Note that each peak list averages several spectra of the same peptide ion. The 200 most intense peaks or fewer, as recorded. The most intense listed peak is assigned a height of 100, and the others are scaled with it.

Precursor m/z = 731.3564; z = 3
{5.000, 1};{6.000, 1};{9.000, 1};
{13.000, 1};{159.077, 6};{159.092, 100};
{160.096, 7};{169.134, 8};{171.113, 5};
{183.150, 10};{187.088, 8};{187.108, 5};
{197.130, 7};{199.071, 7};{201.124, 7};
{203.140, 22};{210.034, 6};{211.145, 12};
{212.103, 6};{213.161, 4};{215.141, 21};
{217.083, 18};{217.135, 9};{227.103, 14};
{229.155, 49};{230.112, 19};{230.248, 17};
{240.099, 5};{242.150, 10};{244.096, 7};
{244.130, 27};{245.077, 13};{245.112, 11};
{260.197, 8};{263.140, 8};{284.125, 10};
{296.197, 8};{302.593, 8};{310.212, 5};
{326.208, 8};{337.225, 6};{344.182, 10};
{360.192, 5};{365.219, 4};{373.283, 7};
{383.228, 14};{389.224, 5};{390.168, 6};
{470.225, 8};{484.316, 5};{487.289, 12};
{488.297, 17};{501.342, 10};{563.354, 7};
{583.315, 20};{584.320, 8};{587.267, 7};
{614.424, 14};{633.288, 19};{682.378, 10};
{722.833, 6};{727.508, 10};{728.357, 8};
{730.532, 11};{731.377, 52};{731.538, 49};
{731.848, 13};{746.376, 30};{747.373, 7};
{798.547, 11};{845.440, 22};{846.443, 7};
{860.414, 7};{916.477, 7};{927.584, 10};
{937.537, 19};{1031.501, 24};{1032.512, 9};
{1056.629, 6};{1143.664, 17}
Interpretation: YPETAALVADWTDEQIWAL
ID confidence: probable, 90%
Alternatives: none in contention
Elemental formula: C102H146N22O32
Calculated monoisotopic mass: 2191.0474 Da
Share of listed intensity explained: 33%
Backbone bonds with an ion: 8 of 18
Species: Escherichia coli
Order not fixed by the main ion series: Y1-E3, T4-A6, W11-I16, A18-L19
Fragment matches: imm(W) = 159.092 | b7 = 746.376 | int. TAA = 244.130 | b10 = 1031.501 | y2 = 203.140 | b8 = 845.440 | int. PETAAL = 583.315 | b6 = 633.288 | b10 iso1 = 1032.512 | int. PETAAL iso1 = 584.320 | b7-H2O = 728.357 | int. PETAA = 470.225 | b8 iso1 = 846.443 | imm(W) iso1 = 160.096 | b7 iso1 = 747.373 | b9 = 916.477 | b3 = 390.168 | y3 = 389.224

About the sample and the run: The sample is from Escherichia coli. The fragments were produced by HCD.